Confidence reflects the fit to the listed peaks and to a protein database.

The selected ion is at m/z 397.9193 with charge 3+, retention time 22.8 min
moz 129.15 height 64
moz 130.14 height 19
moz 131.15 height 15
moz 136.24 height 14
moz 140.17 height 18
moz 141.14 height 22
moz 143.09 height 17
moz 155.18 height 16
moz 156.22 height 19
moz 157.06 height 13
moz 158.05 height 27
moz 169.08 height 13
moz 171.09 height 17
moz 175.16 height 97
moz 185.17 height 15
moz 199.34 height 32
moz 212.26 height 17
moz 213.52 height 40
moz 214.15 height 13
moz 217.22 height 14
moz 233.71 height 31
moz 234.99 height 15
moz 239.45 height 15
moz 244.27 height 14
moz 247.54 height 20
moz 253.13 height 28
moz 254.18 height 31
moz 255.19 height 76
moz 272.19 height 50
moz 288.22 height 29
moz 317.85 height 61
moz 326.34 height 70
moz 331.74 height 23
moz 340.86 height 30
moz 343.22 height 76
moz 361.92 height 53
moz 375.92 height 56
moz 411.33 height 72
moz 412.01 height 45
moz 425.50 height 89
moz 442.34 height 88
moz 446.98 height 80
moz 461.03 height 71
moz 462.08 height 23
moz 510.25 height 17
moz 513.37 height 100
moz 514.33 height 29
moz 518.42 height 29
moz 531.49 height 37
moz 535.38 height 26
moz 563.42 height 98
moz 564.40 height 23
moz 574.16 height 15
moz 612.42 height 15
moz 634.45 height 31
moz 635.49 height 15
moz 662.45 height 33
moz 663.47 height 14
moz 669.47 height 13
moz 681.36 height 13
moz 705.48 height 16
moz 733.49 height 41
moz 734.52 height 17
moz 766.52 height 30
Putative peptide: LRRPGVAVAPR - very high
Molecular formula: C52H94N20O12 | Share of listed intensity explained: 33% | Bond coverage: 8 of 10 | Protein: DNA 3'-5' helicase (MSMEI_5776, I7GFW3) | Residues whose order the peaks leave open: L1-R3
Annotation: y1 = 175.16 | y2-H2O = 254.18 | y2 = 272.19 | y3 = 343.22 | b7²⁺ = 375.92 | b8²⁺ = 425.50 | y4 = 442.34 | b9²⁺ = 461.03 | y5 = 513.37 | y5 isotope = 514.33 | y6 = 612.42 | y7 = 669.47 | y8 = 766.52

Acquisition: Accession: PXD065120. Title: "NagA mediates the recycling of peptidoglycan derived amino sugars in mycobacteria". The sample was obtained from Mycolicibacterium smegmatis. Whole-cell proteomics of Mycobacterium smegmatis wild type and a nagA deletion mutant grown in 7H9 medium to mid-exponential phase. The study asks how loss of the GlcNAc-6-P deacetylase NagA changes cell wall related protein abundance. Recorded for this sample: material: whole cells; medium: Middlebrook 7H9; time: mid-exponential phase (OD600 0.8); genotype: wild type. Proteins were subjected to digestion with trypsin. Mass spectrometer: Orbitrap Fusion. Low-resolution MS/MS; allow 0.5 m/z on fragment masses.